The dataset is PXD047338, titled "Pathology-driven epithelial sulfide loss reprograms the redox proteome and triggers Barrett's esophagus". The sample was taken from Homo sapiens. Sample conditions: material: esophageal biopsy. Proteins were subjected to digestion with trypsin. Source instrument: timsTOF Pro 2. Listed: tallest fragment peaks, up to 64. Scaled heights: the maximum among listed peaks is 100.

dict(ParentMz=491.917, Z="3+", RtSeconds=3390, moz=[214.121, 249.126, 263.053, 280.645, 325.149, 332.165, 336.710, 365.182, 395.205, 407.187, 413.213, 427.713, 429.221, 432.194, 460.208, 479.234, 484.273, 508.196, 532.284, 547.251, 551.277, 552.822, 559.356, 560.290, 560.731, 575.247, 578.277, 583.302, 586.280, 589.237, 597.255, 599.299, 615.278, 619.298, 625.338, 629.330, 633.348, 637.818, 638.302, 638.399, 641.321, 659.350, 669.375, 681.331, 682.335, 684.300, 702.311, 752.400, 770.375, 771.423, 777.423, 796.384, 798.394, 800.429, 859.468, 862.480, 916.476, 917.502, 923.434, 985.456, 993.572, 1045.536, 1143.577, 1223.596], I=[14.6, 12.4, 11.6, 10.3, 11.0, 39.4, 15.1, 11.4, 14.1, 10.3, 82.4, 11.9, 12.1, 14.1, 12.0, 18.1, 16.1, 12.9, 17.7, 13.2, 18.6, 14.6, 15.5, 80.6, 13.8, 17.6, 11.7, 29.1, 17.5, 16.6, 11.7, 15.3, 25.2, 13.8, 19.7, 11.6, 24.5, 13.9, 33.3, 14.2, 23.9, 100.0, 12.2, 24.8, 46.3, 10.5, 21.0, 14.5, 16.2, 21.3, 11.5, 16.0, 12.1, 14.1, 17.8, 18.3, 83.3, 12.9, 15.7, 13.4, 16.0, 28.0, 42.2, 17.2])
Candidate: M(+15.99)IAPEGSLVFHEK
Est. probability: 0.99
PTMs: oxidation on M1; Formula: C66H104N16O20S; Intensity explained: 38%; From protein: Phosphatidylinositol transfer protein beta isoform (PITPNB, P48739); Residues: 74-86; Taxon: Homo sapiens; Neutral mass: 1472.729 Da; Stretches of unproven order: M1-A3, H11-K13
Ion assignments:
280.645: y(4) 2+
332.165: b(3)
395.205: y(3)-H2O
413.213: y(3)
429.221: b(4)
560.290: y(4)
615.278: b(6)
659.350: y(5)
684.300: b(7)-H2O
702.311: b(7)
859.468: y(7)
916.476: y(8)
1045.536: y(9)